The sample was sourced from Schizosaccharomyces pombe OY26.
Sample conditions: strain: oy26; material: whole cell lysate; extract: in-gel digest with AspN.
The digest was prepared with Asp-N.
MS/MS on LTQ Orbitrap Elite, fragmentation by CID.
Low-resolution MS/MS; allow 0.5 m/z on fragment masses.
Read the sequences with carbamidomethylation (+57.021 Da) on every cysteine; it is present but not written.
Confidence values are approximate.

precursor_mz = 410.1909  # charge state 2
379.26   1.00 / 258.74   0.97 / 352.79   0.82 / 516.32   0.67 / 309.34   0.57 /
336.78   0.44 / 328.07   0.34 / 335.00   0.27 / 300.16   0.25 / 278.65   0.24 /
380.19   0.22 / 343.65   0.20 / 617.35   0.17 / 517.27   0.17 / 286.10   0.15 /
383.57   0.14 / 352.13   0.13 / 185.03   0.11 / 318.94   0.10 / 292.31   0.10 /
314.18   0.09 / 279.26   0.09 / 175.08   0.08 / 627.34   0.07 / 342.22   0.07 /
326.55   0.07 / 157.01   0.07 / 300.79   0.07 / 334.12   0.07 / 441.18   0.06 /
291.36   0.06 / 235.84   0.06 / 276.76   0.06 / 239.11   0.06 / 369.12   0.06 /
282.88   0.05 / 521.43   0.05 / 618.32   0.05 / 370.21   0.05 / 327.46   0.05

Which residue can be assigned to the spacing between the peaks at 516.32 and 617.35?
Between the peaks lies a gap of 101.03, matching threonine (T), for which the residue mass is 101.05.

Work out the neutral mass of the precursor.
From (m/z − 1.00728) × 2 we get 818.367 Da.

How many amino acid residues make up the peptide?
7 residues in total.

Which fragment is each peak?
175.08 -> a2 | 185.03 -> b2-18 | 258.74 -> y4^2 | 286.10 -> b3-18 | 309.34 -> y5^2 | 352.79 -> y6^2 | 379.26 -> y3 | 380.19 -> y3 isotope | 441.18 -> b4 | 516.32 -> y4 | 517.27 -> y4 isotope | 617.35 -> y5 | 618.32 -> y5 isotope

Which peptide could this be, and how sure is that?
DSTHGRF (0.99)

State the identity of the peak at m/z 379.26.
The ion y3 accounts for m/z 379.26: the last 3 residues (GRF), charge 1+.